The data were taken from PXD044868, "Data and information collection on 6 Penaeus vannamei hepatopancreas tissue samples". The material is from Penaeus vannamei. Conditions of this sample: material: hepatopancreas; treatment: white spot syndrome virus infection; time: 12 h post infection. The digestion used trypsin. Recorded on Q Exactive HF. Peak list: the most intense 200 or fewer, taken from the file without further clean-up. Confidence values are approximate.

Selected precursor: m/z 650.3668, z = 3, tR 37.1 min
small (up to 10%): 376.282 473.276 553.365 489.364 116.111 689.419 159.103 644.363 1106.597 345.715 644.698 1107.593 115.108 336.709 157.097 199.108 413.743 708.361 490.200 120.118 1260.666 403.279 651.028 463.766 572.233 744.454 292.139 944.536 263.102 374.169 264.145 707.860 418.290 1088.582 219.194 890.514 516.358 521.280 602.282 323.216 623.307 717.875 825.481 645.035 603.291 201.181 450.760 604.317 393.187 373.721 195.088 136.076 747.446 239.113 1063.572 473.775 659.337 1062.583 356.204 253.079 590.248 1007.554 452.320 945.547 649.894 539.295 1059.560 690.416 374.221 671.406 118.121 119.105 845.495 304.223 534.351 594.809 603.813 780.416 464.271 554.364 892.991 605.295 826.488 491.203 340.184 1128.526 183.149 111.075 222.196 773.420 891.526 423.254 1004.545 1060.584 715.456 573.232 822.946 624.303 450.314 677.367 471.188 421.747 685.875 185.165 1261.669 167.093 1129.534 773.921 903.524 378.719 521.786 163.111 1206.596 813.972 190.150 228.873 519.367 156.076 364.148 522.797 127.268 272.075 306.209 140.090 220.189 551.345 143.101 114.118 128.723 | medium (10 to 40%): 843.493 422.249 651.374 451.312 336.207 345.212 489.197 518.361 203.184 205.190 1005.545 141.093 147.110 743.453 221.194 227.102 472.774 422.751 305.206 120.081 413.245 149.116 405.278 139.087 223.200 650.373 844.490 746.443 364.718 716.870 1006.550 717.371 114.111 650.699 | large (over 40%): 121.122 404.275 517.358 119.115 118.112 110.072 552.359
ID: (itraq8)-VLPEFDTPGHTK(itraq8) (high)
Modified residues: an iTRAQ 8-plex tag on the N-terminus and an iTRAQ 8-plex tag on K12
Molecular formula: C75[13C]14H141N21[15N]2O25
Precursor mass error: -4.8 ppm
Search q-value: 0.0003
From protein: beta-N-acetylhexosaminidase (C7M84_009892, A0A423T5V8)
Location: 260-271
Protein's organism: Penaeus vannamei
Neutral mass: 1948.079 Da
Order not shown by the fragments: P3-E4
Annotation: 121.12 reporter ion, 404.28 b(1), 517.36 b(2), 119.12 reporter ion, 118.11 reporter ion, 110.07 imm(H), 552.36 y(2), 843.49 y(5), 422.25 y(5)^2, 451.31 y(1), 336.21 y(3)-H2O^2, 345.21 y(3)^2, 518.36 b(2) iso1, 1005.55 b(6), 743.45 b(4), 227.10 internal-PE, 472.77 y(6)^2, 422.75 y(5)^2 iso1, 413.25 y(5)-H2O^2, 405.28 b(1) iso1, 844.49 y(5) iso1, 746.44 y(4), 364.72 y(4)-H2O^2, 716.87 y(10)^2, 1006.55 b(6) iso1, 717.37 y(10)^2 iso1, 114.11 reporter ion, 376.28 a(1), 473.28 y(6)^2 iso1, 553.37 y(2) iso1, 489.36 a(2), 116.11 reporter ion, 689.42 y(3), 644.36 precursor-H2O^3, 1106.60 b(7), 345.72 y(3)^2 iso1, 644.70 precursor-H2O^3 iso1, 1107.59 b(7) iso1, 115.11 reporter ion, 336.71 y(3)-H2O^2 iso1, 199.11 internal-TP, 413.74 y(5)-H2O^2 iso1, 708.36 y(10)-NH3^2, 120.12 reporter ion, 1260.67 b(9), 463.77 y(6)-H2O^2, 744.45 b(4) iso1, 292.14 internal-PGH, 944.54 y(6), 263.10 internal-FD, 374.17 internal-PEF, 707.86 y(10)-H2O^2, 1088.58 b(7)-H2O, 890.51 b(5), 521.28 y(7)-H2O^2, 717.88 y(10)^2 iso2, 825.48 y(5)-H2O, 645.04 precursor-H2O^3 iso2, 604.32 y(8)^2 iso1, 373.72 y(4)^2, 747.45 y(4) iso1, 239.11 internal-HT, 473.78 y(6)^2 iso2, 659.34 y(9)-H2O^2, 1007.55 b(6) iso2, 452.32 y(1) iso1, 945.55 y(6) iso1, 1059.56 y(7), 690.42 y(3) iso1, 374.22 y(4)^2 iso1, 671.41 y(3)-H2O, 118.12 reporter ion, 119.11 reporter ion, 845.50 y(5) iso2, 534.35 y(2)-H2O, 594.81 y(8)-H2O^2, 603.81 y(8)^2, 464.27 y(6)-H2O^2 iso1, 554.36 y(2) iso2, 826.49 y(5)-H2O iso1, 340.18 internal-LPE, 111.08 imm(H) iso1, 423.25 y(5)^2 iso2, 715.46 a(4), 1261.67 b(9) iso1, 521.79 y(7)-H2O^2 iso1, 519.37 b(2) iso2, 364.15 internal-FDT, 114.12 reporter ion